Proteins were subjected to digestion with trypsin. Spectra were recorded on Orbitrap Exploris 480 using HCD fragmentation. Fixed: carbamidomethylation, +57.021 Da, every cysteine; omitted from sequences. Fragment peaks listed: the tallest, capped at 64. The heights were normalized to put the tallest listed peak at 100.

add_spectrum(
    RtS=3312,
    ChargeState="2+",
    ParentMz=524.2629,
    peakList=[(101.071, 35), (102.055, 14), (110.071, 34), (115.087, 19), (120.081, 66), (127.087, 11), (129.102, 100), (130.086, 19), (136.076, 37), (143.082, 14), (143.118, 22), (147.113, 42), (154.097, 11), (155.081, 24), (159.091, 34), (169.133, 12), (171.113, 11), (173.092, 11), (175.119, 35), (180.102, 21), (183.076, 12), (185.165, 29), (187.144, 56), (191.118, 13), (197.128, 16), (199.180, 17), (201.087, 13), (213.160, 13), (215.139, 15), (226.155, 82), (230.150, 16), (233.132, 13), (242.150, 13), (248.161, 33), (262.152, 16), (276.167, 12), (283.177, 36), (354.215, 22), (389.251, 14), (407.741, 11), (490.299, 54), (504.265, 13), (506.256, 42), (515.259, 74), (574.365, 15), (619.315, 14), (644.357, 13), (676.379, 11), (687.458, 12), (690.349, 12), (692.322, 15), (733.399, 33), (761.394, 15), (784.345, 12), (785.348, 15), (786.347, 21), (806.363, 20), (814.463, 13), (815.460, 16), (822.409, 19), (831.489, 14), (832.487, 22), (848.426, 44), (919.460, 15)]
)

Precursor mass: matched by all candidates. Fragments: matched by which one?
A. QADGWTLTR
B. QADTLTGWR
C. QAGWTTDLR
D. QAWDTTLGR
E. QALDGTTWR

Option A.

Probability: 99%
Annotation:
a1 101.071
Imm-W 159.091
y1 175.119
b2-17 183.076
y2 276.167
y3 389.251
y4 490.299
prec-18^2+ 515.259
y5 676.379
y6 733.399
y7 848.426
y8 919.460